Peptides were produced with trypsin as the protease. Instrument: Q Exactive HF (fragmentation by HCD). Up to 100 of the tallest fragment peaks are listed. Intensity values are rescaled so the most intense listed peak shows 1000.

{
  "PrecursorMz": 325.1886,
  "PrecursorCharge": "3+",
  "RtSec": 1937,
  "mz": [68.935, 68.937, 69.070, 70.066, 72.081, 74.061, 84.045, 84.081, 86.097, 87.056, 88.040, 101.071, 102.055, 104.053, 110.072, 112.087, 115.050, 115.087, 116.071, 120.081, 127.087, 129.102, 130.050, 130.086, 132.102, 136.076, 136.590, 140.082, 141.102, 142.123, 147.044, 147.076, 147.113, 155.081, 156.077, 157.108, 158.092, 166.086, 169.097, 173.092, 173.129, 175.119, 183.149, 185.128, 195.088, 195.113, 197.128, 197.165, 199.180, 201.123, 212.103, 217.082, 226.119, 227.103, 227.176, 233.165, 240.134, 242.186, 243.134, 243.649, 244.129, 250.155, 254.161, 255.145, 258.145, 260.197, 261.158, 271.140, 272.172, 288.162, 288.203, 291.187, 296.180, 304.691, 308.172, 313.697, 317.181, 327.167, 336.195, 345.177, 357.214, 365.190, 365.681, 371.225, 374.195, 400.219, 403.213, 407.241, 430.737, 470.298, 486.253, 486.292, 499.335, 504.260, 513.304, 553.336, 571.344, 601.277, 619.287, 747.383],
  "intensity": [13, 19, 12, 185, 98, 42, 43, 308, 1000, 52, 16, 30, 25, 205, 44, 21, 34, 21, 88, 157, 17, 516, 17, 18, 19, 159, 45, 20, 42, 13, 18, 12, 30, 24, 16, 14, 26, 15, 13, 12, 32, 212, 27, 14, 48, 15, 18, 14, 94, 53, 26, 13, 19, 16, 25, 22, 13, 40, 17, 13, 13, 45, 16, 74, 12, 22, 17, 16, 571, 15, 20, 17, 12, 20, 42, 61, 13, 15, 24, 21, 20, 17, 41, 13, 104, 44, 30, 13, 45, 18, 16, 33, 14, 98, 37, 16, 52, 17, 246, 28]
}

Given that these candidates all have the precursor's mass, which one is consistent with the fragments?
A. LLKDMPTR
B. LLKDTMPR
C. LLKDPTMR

B, which is LLKDTMPR. Matching b and y ions: 9 for A, 13 for B and 9 for C.

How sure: confident
Fragment ions:
86.097	L/I immonium
272.172	y2
84.081	K-17 immonium
619.287	y5
175.119	y1
104.053	M immonium
70.066	P immonium
374.195	y6^2
504.260	y4
199.180	a2
255.145	y2-17
571.344	b5
430.737	y7^2
136.590	y2^2
400.219	b7^2
74.061	T immonium
365.681	y6-17^2
242.186	LK internal
403.213	y3
747.383	y6
158.092	y1-17
227.176	b2
345.177	KDT internal
112.087	R-17 immonium
357.214	LKD internal
470.298	b4
601.277	y5-18
365.190	y6-18^2
88.040	D immonium
486.253	y4-18
254.161	y2-18
553.336	b5-18
327.167	KDT-18 internal
157.108	y1-18
217.082	DT internal
244.129	KD internal